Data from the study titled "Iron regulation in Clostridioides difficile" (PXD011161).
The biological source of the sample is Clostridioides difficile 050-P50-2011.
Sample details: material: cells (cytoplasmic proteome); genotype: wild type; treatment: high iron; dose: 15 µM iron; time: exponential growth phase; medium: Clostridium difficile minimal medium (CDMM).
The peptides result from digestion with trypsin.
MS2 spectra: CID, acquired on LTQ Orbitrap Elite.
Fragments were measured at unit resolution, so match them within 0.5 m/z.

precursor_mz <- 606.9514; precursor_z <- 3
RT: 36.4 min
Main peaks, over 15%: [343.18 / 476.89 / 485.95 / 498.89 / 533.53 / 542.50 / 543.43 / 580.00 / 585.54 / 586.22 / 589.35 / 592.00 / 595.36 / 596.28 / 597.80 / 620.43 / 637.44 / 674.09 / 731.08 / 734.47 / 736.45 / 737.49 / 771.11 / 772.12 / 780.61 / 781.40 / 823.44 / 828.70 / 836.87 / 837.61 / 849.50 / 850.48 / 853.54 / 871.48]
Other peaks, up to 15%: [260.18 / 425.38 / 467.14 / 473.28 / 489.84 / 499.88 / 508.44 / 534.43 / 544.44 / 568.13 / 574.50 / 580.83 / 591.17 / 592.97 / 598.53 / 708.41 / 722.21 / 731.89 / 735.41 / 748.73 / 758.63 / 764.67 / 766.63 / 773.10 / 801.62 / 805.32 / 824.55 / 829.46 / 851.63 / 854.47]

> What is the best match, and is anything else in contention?
  VGDHVEVSM[Oxidation]DNM[Oxidation]NVLK	0.99

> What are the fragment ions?
260.18 [y2 +LK], 473.28 [y4 +NV], 620.43 [y5 +M[Oxidation]], 734.47 [y6 +N], 849.50 [y7 +D], 425.38 [y7^2], 498.89 [y8^2 +M[Oxidation]], 542.50 [y9^2 +S], 508.44 [b5], 637.44 [b6 +E], 736.45 [b7 +V], 823.44 [b8 +S], 485.95 [b9^2 +M[Oxidation]], 674.09 [b12^2 +DNM[Oxidation]], 731.08 [b13^2 +N], 780.61 [b14^2 +V], 836.87 [b15^2 +L], 489.84 [y8-18^2], 708.41 [a7], 735.41 [y6 isotope], 737.49 [b7 isotope], 824.55 [b8 isotope], 850.48 [y7 isotope]

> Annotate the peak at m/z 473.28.
At m/z 473.28 the ion is y4, which denotes the last 4 residues (NVLK), charge 1+.

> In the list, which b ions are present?
b5, b6, b7, b8, b9, b12, b13, b14 and b15.

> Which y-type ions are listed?
y2, y4, y5, y6, y7, y8 and y9.

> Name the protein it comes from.
Regulator of the sigma(E) factor (SAMEA1710456_03666, A0AAX3H633), residues 55 to 70 (shared; other genes: 2).